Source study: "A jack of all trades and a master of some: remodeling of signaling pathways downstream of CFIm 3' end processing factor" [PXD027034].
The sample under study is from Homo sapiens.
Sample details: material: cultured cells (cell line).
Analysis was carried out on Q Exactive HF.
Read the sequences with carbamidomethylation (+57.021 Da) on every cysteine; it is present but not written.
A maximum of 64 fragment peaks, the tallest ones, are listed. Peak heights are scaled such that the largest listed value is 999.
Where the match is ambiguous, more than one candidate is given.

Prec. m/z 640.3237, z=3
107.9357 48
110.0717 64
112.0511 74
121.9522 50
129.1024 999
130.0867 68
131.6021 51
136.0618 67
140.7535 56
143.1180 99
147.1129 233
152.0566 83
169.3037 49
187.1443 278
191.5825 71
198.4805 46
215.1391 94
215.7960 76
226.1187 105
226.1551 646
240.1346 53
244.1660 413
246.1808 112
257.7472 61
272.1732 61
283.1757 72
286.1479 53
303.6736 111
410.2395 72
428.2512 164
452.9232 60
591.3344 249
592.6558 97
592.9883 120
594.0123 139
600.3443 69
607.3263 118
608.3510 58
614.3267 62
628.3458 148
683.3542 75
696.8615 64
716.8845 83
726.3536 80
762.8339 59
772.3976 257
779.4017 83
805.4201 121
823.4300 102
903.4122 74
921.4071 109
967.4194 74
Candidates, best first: not identified